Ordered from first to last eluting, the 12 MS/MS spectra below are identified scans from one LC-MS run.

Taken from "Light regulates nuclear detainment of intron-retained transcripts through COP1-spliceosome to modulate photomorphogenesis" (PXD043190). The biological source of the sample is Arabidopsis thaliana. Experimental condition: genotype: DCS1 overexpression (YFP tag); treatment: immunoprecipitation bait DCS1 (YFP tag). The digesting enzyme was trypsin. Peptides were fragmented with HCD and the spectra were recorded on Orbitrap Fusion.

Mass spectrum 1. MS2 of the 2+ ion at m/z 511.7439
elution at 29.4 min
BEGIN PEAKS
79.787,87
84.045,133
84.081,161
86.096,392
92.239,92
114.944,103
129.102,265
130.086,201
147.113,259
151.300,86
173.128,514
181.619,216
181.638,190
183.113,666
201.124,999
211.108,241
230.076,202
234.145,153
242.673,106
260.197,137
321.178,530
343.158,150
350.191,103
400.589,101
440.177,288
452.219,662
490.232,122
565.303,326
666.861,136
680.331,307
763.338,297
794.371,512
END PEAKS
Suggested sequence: EVNDIMSSK
Probability: 0.99
Precursor error: -1.7 ppm
Backbone bonds with an ion: 7 of 8
Fragment assignments:
201.124  a2
452.219  y4
321.178  y3
794.371  y7
86.096  immonium L/I
565.303  y5
680.331  y6
440.177  b4-H2O
129.102  y1-H2O
147.113  y1
211.108  b2-H2O
230.076  int. ND
130.086  y1-NH3
84.081  immonium K-NH3
234.145  y2
343.158  b3
84.045  immonium E-H2O

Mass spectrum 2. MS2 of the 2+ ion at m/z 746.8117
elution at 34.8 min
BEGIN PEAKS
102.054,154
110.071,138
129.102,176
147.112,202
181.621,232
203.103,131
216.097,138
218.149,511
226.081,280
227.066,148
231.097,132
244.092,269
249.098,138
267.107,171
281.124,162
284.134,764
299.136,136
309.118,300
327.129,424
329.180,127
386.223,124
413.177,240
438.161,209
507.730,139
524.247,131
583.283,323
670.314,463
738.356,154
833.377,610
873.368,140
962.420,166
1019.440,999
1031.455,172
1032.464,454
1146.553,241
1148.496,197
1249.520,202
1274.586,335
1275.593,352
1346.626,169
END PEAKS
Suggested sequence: ENTEGEYSGLEHQ
Probability: 0.99
Precursor error: -1.7 ppm
Backbone bonds with an ion: 8 of 12
Fragment assignments:
1019.440  y9
284.134  y2
833.377  y7
670.314  y6
327.129  b3-H2O
583.283  y5
226.081  b2-H2O
244.092  b2
413.177  y3
1249.520  y11
267.107  y2-NH3
962.420  y8
102.054  a1
227.066  b2-NH3
110.071  immonium H
216.097  a2
231.097  int. TE
203.103  int. TE-CO

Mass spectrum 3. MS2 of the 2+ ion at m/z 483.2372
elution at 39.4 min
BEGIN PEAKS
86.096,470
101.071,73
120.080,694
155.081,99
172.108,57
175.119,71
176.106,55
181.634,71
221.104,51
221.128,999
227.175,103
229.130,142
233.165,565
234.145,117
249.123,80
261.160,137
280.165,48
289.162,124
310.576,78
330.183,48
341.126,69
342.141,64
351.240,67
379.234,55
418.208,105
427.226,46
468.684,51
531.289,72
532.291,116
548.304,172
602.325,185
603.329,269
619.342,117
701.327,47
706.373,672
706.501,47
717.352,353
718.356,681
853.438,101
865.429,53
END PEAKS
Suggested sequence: TFDALENR
Probability: 0.99
Precursor error: -1.6 ppm
Backbone bonds with an ion: 6 of 7
Fragment assignments:
221.128  a2
120.080  immonium F
86.096  immonium L/I
717.352  y6
602.325  y5
289.162  y2
418.208  y3
249.123  b2
531.289  y4
175.119  y1

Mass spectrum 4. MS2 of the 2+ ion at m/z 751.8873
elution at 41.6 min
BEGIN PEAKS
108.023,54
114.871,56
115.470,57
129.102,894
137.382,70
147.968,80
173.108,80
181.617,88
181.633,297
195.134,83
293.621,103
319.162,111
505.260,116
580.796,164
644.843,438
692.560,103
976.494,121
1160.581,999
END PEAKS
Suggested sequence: DVKPSGETAISVDGK
Probability: 0.90
Precursor error: -1.6 ppm
Backbone bonds with an ion: 5 of 14
Fragment assignments:
1160.581  y12
129.102  y1-H2O
644.843  y13++
580.796  y12++
976.494  y10
505.260  y5
319.162  y3

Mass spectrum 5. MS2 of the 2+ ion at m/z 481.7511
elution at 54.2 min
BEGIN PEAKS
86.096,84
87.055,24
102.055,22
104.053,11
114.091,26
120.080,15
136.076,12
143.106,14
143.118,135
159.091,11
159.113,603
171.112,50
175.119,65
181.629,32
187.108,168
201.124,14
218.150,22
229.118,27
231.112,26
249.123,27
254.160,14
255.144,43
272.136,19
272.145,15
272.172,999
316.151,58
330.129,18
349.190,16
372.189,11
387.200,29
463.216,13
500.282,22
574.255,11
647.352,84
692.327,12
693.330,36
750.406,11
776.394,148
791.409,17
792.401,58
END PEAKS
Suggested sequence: SVEFIDPR
Probability: 0.99
Precursor error: +0.8 ppm
Backbone bonds with an ion: 6 of 7
Fragment assignments:
272.172  y2
159.113  a2
187.108  b2
776.394  y6
647.352  y5
86.096  immonium L/I
175.119  y1
316.151  b3
255.144  y2-NH3
387.200  y3
229.118  int. VE
102.055  immonium E
500.282  y4
120.080  immonium F
201.124  int. VE-CO
254.160  y2-H2O
463.216  b4

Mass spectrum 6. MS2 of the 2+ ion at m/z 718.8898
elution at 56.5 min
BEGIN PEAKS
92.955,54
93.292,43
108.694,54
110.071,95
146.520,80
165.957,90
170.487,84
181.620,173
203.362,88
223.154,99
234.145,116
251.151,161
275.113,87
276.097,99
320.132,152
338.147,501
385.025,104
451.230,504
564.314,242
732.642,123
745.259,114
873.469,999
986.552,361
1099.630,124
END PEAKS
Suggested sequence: EAHLIPAASLAESK
Probability: 0.90
Precursor error: -1.4 ppm
Backbone bonds with an ion: 4 of 13
Fragment assignments:
873.469  y9
451.230  b4
338.147  b3
986.552  y10
564.314  b5
251.151  int. HL
320.132  b3-H2O
1099.630  y11
234.145  y2
223.154  int. HL-CO
110.071  immonium H

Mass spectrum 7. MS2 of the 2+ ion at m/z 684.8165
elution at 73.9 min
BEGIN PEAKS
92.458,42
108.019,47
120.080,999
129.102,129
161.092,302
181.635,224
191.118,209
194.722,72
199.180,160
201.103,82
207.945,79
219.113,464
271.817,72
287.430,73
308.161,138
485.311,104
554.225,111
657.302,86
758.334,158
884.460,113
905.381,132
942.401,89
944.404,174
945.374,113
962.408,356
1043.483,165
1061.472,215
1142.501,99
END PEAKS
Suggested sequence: EGTSNTSVEGVFAA
Probability: 0.90
Precursor error: -1.5 ppm
Backbone bonds with an ion: 4 of 13
Fragment assignments:
120.080  immonium F
219.113  int. FA
962.408  b10
161.092  y2
1061.472  b11
191.118  int. FA-CO
944.404  b10-H2O
758.334  b8-H2O
308.161  y3
905.381  b9
945.374  b10-NH3

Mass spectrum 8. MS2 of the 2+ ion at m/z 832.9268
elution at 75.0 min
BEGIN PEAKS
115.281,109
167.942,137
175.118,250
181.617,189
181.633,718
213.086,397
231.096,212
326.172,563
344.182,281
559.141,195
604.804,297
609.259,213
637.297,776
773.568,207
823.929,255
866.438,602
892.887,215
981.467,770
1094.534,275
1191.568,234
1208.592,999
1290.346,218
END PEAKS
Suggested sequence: ETLLNLDTKPYSDR
Probability: 0.99
Precursor error: -1.6 ppm
Backbone bonds with an ion: 8 of 13
Fragment assignments:
1208.592  y10
637.297  y5
981.467  y8
866.438  y7
326.172  b3-H2O
213.086  b2-H2O
604.804  y10++
344.182  b3
1094.534  y9
823.929  p-H2O++
175.118  y1
1191.568  y10-NH3
231.096  b2

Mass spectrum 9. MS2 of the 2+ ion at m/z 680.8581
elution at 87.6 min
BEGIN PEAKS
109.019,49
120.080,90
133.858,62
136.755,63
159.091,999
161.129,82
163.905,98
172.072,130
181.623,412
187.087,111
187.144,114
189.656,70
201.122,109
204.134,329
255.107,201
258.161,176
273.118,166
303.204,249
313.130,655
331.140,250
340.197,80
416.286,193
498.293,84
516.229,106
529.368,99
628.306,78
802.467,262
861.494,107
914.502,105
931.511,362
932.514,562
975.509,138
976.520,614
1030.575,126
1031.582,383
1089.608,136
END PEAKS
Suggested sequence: GSWVETGDILVGK
Probability: 0.99
Precursor error: -1.3 ppm
Backbone bonds with an ion: 7 of 12
Fragment assignments:
159.091  immonium W
313.130  b3-H2O
931.511  y9
204.134  y2
802.467  y8
331.140  b3
303.204  y3
416.286  y4
1030.575  y10
529.368  y5

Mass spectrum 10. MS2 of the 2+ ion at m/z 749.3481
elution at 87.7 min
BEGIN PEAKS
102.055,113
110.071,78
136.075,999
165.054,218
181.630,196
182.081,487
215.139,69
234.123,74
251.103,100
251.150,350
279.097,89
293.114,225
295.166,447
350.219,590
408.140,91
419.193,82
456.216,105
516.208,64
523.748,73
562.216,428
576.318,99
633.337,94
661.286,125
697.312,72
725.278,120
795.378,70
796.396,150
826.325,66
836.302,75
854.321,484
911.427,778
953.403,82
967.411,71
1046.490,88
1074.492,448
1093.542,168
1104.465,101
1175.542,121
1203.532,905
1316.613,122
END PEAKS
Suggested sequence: IHVPEGYDYELY
Probability: 0.99
Precursor error: -0.5 ppm
Backbone bonds with an ion: 9 of 11
Fragment assignments:
136.075  immonium Y
1203.532  b10
911.427  b8
350.219  b3
182.081  y1
1074.492  b9
295.166  y2
562.216  int. PEGYD
251.150  b2
293.114  int. YE
796.396  b7
1316.613  b11
1175.542  a10
725.278  int. PEGYDY
102.055  immonium E
456.216  b8++
251.103  int. YD-CO
576.318  b5
633.337  b6
408.140  int. DYE
279.097  int. YD
1046.490  a9
110.071  immonium H

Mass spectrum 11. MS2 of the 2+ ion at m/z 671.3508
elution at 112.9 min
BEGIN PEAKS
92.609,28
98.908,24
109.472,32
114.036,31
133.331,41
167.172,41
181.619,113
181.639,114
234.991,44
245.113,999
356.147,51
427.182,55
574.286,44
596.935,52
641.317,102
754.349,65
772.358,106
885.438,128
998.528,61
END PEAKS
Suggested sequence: TPEEALMILVPE
Probability: 0.90
Precursor error: -2.0 ppm
Backbone bonds with an ion: 5 of 11
Fragment assignments:
245.113  y2
885.438  b8
772.358  b7
641.317  b6
754.349  b7-H2O
998.528  b9
427.182  int. PEEA
356.147  int. PEE

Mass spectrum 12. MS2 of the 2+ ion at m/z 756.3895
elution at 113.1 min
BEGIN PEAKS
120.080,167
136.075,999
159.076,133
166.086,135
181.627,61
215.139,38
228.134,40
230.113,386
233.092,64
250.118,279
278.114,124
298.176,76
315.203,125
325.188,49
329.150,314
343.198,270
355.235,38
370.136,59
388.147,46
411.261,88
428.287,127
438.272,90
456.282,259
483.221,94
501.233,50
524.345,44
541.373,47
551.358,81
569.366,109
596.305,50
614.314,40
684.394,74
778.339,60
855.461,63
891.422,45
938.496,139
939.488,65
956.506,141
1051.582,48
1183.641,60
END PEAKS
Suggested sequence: TGALLLDGNTLNYF
Probability: 0.99
Precursor error: -1.5 ppm
Backbone bonds with an ion: 10 of 13
Fragment assignments:
136.075  immonium Y
230.113  b3
329.150  y2
250.118  int. NY-CO
343.198  b4
456.282  b5
120.080  immonium F
956.506  b10
938.496  b10-H2O
166.086  y1
159.076  b2
428.287  a5
315.203  a4
278.114  int. NY
569.366  b6
438.272  b5-H2O
551.358  b6-H2O
684.394  b7
939.488  b10-NH3
855.461  b9
1183.641  b12
325.188  b4-H2O
1051.582  b11-H2O
541.373  a6
388.147  int. DGNT
228.134  int. LN
215.139  int. TL
355.235  int. GALL